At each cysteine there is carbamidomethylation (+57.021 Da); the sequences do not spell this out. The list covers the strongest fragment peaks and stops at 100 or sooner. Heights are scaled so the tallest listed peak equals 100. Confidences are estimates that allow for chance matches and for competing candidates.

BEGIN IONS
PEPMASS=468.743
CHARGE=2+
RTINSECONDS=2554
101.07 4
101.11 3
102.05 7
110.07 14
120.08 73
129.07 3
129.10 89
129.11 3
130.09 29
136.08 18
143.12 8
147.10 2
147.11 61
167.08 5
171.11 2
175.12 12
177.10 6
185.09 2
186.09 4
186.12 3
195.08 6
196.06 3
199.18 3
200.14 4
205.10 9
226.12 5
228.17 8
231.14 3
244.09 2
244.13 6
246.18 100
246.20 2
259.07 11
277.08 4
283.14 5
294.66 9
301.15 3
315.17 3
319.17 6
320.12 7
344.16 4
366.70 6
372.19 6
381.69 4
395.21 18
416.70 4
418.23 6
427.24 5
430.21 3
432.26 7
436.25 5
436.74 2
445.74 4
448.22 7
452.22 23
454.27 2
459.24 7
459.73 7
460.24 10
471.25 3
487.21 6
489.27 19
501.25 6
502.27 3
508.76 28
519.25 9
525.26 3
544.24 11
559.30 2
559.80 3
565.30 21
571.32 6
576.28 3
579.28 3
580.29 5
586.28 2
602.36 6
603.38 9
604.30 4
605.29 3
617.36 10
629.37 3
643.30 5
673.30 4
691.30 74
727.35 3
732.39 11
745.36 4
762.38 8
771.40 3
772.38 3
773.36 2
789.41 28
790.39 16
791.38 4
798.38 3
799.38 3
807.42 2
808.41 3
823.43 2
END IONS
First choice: FGDKAGDVK, 0.99
Formula: C41H65N11O14
Calculated monoisotopic mass: 935.4712 Da
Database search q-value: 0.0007
Termini: one end was not made by the enzyme
Identified fragments:
m/z 246.18: y2
m/z 129.10: y1-H2O
m/z 691.30: b7
m/z 120.08: immonium F
m/z 147.11: y1
m/z 130.09: y1-NH3
m/z 789.41: y8
m/z 489.27: y5
m/z 395.21: y8²⁺
m/z 732.39: y7
m/z 617.36: y6
m/z 205.10: b2
m/z 519.25: b5
m/z 228.17: y2-H2O
m/z 459.73: p-H2O²⁺
m/z 320.12: b3
m/z 448.22: b4
m/z 244.13: int(DK)
m/z 366.70: y7²⁺
m/z 372.19: int(GDKA)
m/z 501.25: b5-H2O
m/z 418.23: y4
m/z 177.10: a2
m/z 673.30: b7-H2O
m/z 200.14: int(KA)
m/z 101.07: int(AG-CO)
m/z 129.07: int(AG)
m/z 576.28: b6
m/z 430.21: b4-H2O
m/z 315.17: int(DKA)
m/z 301.15: int(GDK)
m/z 101.11: immonium K
m/z 471.25: y5-H2O
m/z 771.40: y8-H2O
m/z 772.38: y8-NH3
m/z 244.09: int(AGD)

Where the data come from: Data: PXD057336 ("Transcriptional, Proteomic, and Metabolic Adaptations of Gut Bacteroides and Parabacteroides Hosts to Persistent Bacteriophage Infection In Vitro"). For digestion, trypsin was used. Precursors were fragmented using HCD; instrument: Orbitrap Exploris 480.